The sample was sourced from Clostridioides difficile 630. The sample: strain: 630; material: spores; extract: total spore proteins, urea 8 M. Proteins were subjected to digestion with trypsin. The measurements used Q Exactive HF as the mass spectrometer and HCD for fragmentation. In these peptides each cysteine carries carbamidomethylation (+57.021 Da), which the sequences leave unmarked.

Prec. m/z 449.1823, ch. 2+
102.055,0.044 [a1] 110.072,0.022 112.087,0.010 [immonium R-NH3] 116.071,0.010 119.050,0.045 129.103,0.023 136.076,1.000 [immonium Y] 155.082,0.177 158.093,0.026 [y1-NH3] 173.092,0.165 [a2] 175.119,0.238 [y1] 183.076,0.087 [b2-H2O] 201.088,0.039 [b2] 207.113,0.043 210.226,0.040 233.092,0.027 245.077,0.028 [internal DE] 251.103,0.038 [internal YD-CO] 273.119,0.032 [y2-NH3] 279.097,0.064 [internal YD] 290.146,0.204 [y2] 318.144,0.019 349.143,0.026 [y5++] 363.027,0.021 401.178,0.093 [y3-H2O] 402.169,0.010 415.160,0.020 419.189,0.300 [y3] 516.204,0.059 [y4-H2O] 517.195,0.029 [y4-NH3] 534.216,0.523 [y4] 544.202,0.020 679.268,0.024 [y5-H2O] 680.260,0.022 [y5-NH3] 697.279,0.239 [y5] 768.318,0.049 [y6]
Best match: EAYDEDR - 0.99
Modifications: none
Cleavages seen: 6 of 6
Source protein: Uncharacterized protein (CD630_15810, Q186D6)